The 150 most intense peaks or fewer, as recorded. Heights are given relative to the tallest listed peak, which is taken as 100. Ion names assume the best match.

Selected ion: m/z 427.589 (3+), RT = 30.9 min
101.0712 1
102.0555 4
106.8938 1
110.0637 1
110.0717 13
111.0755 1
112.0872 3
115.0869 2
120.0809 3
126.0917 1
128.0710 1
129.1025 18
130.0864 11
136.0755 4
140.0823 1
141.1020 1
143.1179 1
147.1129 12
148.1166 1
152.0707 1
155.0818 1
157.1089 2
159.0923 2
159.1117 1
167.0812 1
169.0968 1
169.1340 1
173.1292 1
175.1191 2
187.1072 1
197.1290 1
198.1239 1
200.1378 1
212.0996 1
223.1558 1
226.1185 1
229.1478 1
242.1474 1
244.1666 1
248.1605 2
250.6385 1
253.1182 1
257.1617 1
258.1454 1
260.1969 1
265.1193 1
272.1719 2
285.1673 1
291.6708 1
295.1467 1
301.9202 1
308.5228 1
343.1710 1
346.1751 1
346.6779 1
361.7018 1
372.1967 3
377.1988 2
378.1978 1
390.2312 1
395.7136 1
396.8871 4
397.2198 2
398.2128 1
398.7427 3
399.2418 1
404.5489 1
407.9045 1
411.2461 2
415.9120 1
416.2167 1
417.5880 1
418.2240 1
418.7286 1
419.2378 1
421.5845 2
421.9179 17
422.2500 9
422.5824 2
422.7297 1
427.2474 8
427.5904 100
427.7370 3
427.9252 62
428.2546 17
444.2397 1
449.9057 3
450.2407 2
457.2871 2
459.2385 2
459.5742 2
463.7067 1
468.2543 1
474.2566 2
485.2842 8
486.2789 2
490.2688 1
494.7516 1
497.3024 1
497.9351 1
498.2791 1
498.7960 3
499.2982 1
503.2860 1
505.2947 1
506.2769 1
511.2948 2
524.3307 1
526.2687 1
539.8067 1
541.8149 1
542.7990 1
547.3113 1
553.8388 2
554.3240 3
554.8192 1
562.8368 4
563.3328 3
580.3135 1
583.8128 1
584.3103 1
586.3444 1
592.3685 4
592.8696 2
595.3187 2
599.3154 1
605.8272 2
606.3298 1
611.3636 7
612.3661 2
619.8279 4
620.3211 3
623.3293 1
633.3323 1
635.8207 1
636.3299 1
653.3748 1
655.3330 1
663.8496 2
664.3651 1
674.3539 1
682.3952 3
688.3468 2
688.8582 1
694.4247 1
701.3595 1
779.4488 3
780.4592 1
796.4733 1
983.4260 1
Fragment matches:
Imm-Q	101.0712
Imm-R-NH3	112.0872
y1-H2O	157.1089
y1	175.1191
y2	272.1719
b2	285.1673
b5++	291.6708
b7-H2O++	361.7018
b3	372.1967
y7-NH3++	390.2312
y7++	398.7427
y7++ isotope	399.2418
y3-NH3	411.2461
precursor-H2O+++	421.5845
precursor-NH3+++	421.9179
precursor-NH3+++ isotope	422.2500
precursor-NH3+++ 2nd isotope	422.5824
precursor+++	427.5904
precursor+++ isotope	427.9252
a4	457.2871
b4-NH3	468.2543
b4	485.2842
y9++	498.7960
y9++ isotope	499.2982
b9++	505.2947
y4-NH3	524.3307
y10-NH3++	554.3240
y10++	562.8368
y5-NH3	611.3636
y5-NH3 isotope	612.3661
b6	653.3748
y6-NH3	682.3952
y7-NH3	779.4488
y7-NH3 isotope	780.4592
y7	796.4733
Suggested sequence: RQSLPASIRPR
Confidence: 99%
Modified residues: none; Calculated mass: 1279.7473 Da; Intensity explained: 55%; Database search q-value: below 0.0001; From protein: MAP7 domain-containing protein 1 (Map7d1, A2AJI0); Taxon: Mus musculus; Observed mass: 1279.745 Da

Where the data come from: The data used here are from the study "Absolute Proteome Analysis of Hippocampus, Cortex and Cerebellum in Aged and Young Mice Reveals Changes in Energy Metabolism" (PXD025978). Sampled organism(s): Mus musculus. Experimental condition: strain: C57BL/10J; extract: SDS lysate, MED FASP LysC and trypsin digest. The peptides result from digestion with trypsin. Which instrument and fragmentation? Q Exactive HF and HCD.